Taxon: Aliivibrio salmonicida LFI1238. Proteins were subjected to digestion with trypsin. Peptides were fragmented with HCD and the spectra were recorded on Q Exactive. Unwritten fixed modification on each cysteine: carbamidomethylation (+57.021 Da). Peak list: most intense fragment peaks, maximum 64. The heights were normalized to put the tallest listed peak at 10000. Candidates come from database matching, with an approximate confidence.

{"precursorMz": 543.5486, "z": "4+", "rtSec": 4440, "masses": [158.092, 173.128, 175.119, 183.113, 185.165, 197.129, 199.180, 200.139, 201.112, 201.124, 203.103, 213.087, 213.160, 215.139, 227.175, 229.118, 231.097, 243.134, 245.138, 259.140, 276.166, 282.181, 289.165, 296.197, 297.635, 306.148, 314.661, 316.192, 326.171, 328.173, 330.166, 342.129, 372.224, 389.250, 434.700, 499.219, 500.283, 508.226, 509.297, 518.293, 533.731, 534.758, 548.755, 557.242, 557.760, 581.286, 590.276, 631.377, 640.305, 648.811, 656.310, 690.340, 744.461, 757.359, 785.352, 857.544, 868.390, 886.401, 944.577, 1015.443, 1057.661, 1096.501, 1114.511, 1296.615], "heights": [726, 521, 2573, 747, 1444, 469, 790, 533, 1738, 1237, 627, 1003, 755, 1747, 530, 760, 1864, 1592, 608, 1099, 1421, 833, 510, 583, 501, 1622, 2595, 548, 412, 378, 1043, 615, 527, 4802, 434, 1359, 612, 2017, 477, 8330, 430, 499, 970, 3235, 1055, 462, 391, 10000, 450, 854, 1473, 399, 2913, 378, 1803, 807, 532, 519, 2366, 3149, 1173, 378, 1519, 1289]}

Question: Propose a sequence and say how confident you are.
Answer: GNRNDVETEVISLILELTR
Estimated probability: 99%

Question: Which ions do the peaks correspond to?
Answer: 175.119 = y1 +R | 276.166 = y2 +T | 389.250 = y3 +L | 518.293 = y4 +E | 631.377 = y5 +L | 316.192 = y5++ | 744.461 = y6 +I | 857.544 = y7 +L | 944.577 = y8 +S | 1057.661 = y9 +I | 328.173 = b3 +GNR | 557.242 = b5 +ND | 656.310 = b6 +V | 785.352 = b7 +E | 886.401 = b8 +T | 1015.443 = b9 +E | 508.226 = b9++ | 1114.511 = b10 +V | 557.760 = b10++ | 158.092 = y1-NH3 | 259.140 = y2-NH3 | 372.224 = y3-NH3 | 500.283 = y4-H2O | 868.390 = b8-H2O | 434.700 = b8-H2O++ | 499.219 = b9-H2O++ | 1096.501 = b10-H2O | 548.755 = b10-H2O++ | 1296.615 = b12-H2O | 648.811 = b12-H2O++ | 757.359 = a7 | 173.128 = internal-IS-CO | 183.113 = internal-IS-H2O | 185.165 = internal-VI-CO | 197.129 = internal-LT-H2O | 199.180 = internal-LI-CO | 201.124 = internal-IS | 203.103 = internal-ET-CO | 213.087 = internal-ET-H2O | 213.160 = internal-VI | 215.139 = internal-LT | 227.175 = internal-LI | 229.118 = internal-VE | 231.097 = internal-ET | 243.134 = internal-LE | 330.166 = internal-VET